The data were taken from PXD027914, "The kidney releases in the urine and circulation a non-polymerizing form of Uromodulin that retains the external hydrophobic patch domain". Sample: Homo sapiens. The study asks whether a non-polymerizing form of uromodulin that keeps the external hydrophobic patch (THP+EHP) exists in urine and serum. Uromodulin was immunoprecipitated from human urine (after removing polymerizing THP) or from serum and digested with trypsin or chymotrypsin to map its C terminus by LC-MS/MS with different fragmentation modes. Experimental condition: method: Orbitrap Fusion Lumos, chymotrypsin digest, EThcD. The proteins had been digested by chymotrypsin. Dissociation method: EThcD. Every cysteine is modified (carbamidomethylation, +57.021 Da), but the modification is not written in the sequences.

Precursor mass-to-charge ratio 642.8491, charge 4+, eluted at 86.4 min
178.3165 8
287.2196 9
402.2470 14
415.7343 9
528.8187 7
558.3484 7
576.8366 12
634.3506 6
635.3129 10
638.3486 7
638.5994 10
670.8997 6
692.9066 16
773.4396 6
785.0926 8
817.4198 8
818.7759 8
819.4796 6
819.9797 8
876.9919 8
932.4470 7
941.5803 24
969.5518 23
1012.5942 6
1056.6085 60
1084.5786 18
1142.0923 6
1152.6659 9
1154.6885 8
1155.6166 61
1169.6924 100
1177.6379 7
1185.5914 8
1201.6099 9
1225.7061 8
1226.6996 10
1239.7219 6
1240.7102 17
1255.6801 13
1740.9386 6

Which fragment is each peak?
1201.61 -> y11, 817.42 -> z7, 932.45 -> z8, 1185.59 -> z11, 1084.58 -> z20^2+, 1142.09 -> z21^2+, 1239.72 -> b11, 287.22 -> c2, 402.25 -> c3, 558.35 -> c4, 773.44 -> c6, 415.73 -> c7^2+, 528.82 -> c9^2+, 692.91 -> c12^2+, 819.48 -> c15^2+, 876.99 -> c16^2+, 785.09 -> c21^3+, 818.78 -> c22^3+, 1740.94 -> z16+H, 638.35 -> prec-H2O^4+, 638.60 -> prec-NH3^4+, 819.98 -> c15^2+ isotope

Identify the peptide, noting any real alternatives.
RLDRNTGLITVQGPVDREDLSTL
P(correct): 0.99
Next best: none close

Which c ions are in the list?
c2, c3, c4, c6, c7, c9, c12, c15, c16, c21 and c22.

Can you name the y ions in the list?
y11.

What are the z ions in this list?
z7, z8, z11, z20 and z21.

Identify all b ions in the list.
b11.